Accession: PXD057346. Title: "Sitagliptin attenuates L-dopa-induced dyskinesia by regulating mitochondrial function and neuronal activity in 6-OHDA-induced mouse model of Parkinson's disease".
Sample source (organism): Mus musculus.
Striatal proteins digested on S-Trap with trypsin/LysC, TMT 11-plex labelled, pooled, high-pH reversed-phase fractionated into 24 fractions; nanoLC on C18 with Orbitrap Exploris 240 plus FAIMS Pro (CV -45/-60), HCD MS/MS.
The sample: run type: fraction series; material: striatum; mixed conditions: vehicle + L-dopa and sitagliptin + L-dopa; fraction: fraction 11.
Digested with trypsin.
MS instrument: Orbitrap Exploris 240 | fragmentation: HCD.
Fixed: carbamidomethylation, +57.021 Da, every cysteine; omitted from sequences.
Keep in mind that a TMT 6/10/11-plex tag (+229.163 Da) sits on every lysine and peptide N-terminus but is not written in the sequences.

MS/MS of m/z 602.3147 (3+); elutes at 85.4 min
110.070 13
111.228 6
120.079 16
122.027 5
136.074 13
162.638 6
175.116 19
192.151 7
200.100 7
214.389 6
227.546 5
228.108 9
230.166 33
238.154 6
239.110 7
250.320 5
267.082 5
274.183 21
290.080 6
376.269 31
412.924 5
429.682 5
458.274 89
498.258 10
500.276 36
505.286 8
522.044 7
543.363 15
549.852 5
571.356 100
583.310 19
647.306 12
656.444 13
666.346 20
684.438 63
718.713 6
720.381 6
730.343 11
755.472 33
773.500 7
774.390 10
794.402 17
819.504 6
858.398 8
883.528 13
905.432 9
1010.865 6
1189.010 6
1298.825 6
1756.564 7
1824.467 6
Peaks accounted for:
175.116  y1 +R
274.183  y2 +V
500.276  y4 +PE
647.306  y5 +M[Oxidation]
458.274  b2 +LD
571.356  b3 +L
684.438  b4 +I
755.472  b5 +A
883.528  b6 +Q
583.310  y5-CH4SO
730.343  y6-CH4SO
858.398  y7-CH4SO
543.363  a3
656.444  a4
200.100  int(AQ)
230.166  cleaved tag
Sequence: LDLIAQQM[Oxidation]M[Oxidation]PEVR (very high, 99%)
PTMs: oxidation on M8 and oxidation on M9 | Chemical formula: C74[13C]4H134N19[15N]O24S2 | Monoisotopic mass: 1803.9426 Da | Error: -11.2 ppm | Matched intensity: 62% | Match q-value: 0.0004 | Order not shown by the fragments: L1-D2, Q7-M8, P10-E11